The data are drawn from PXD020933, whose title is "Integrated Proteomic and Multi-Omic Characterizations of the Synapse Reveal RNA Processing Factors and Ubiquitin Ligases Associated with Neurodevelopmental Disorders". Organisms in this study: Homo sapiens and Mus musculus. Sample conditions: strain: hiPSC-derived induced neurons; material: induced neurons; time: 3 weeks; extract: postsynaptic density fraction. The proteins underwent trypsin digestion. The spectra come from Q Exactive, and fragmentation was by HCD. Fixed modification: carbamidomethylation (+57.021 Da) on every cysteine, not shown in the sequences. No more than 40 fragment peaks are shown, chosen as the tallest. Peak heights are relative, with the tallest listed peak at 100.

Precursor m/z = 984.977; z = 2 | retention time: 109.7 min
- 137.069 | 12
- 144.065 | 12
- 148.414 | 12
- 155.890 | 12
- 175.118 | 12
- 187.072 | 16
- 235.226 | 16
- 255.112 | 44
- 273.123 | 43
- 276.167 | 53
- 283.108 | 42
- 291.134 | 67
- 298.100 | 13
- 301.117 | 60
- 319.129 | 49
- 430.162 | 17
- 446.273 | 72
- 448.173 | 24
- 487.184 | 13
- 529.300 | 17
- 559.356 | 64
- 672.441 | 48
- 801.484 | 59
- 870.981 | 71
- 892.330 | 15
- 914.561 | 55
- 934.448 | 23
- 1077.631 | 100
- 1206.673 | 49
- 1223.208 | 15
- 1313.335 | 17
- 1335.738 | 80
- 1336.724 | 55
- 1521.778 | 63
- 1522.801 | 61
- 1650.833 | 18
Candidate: (ac)-EFEGEEEYLEILGITR [moderate, 65%]
Observed mass: 1967.939 Da
Identified fragments: 144.065 a1 | 175.118 y1 | 187.072 int EG | 276.167 y2 | 291.134 a2 | 301.117 b2-H2O | 319.129 b2 | 430.162 b3-H2O | 446.273 y4 | 448.173 b3 | 487.184 b4-H2O | 559.356 y5 | 672.441 y6 | 801.484 y7 | 892.330 b7 | 914.561 y8 | 1077.631 y9 | 1206.673 y10 | 1521.778 y13 | 1650.833 y14